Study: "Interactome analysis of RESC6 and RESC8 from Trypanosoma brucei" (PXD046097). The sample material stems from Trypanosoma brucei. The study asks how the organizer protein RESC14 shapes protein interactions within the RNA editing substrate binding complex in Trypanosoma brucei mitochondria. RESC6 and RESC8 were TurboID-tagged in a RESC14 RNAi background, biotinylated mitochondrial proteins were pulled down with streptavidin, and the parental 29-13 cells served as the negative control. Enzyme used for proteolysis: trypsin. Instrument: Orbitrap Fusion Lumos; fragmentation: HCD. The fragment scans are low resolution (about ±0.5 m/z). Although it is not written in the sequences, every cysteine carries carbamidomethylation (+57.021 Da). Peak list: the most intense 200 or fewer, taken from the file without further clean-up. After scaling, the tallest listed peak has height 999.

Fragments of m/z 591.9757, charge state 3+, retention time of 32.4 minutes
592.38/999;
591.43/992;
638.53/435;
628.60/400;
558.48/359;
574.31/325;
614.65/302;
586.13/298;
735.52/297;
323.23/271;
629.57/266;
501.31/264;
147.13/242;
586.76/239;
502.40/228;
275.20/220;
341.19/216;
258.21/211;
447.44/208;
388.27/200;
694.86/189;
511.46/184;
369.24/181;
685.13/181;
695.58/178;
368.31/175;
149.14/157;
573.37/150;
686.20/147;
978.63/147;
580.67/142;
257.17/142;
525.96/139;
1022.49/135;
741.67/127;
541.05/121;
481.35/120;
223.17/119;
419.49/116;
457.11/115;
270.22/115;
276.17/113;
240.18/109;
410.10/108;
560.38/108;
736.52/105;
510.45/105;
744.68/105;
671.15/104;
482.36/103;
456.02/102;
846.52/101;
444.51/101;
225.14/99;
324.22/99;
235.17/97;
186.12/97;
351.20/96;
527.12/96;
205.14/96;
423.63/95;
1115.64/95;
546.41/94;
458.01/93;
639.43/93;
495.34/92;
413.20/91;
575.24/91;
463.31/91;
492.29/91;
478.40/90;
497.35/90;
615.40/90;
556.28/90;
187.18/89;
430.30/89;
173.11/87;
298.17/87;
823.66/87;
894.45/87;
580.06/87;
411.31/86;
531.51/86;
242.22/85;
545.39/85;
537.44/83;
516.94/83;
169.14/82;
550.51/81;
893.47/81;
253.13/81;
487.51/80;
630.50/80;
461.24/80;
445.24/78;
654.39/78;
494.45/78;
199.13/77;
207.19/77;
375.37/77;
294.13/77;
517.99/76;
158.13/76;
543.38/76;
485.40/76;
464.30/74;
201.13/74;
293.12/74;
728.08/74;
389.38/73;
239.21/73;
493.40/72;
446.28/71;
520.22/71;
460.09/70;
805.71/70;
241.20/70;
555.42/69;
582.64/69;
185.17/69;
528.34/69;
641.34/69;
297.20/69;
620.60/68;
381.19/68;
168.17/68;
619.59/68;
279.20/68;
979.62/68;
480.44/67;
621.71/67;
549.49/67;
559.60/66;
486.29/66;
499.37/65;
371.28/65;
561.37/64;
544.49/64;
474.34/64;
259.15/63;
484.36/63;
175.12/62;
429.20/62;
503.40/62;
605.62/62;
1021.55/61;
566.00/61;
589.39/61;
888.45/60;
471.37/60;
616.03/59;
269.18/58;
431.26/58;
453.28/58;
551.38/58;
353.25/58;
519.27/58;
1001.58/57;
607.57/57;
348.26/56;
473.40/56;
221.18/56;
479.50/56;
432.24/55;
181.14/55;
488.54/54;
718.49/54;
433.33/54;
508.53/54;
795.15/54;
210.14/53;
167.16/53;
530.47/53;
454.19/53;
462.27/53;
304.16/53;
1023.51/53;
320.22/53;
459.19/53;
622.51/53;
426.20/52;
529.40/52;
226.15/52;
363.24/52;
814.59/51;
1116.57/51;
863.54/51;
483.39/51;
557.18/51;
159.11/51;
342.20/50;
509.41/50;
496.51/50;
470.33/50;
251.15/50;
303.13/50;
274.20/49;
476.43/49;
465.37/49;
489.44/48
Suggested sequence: QGTVLCHDQPHLLQK (near certain)
Modifications: only the fixed ones
Precursor mass error: +3.4 ppm
Bonds covered: 12 of 14
Protein match: Uncharacterized protein (Tb08.10K10.250, Q57YT8)
Protein positions: 708-722
Taxon: Trypanosoma brucei
Fragment assignments:
147.13 y1
158.13 a2
186.12 b2
257.17 y2-H2O
269.18 b3-H2O
275.20 y2
369.24 b4-NH3
388.27 y3
389.38 y3+i
499.37 b5
501.31 y4
520.22 b9^2
558.48 y9^2
586.13 precursor-H2O^3
638.53 y10^2 or y5
641.34 b6-H2O
694.86 y11^2
735.52 y6
736.52 y6+i
795.15 y13^2
823.66 y14^2
863.54 y7
978.63 y8
979.62 y8+i
1115.64 y9
1116.57 y9+i